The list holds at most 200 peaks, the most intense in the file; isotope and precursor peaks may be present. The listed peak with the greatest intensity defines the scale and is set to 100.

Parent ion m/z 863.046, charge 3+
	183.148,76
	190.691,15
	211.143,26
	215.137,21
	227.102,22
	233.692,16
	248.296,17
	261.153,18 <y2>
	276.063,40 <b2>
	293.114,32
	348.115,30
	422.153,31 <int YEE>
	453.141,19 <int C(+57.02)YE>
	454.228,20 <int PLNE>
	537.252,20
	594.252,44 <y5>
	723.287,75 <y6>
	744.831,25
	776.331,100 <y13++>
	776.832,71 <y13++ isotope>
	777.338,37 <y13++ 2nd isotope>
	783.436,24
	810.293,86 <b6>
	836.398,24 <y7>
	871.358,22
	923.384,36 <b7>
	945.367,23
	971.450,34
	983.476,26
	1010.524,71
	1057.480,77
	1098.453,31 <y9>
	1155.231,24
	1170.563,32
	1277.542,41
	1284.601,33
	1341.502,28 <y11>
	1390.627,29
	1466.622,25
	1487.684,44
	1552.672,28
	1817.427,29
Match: DC(+57.02)YEELLIPLNEM(+15.99)DIEGM(+15.99)ENK 90%
Chemical formula: C108H171N25O42S3; Monoisotopic mass: 2586.1176 Da; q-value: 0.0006; Protein's organism: Mytilus edulis; Stretches of unproven order: D1-C2, Y3-L6, P9-L10, N11-E12, M13-D14, G17-E19, N20-K21

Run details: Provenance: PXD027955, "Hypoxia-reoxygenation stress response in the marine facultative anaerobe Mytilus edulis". Sample organism: Mytilus edulis. The sample: material: digestive gland mitochondria; extract: phosphoprotein enrichment; treatment: hypoxia-reoxygenation (10 min anoxia, 15 min reoxygenation). The protease used was trypsin. The mass spectrometer was Q Exactive.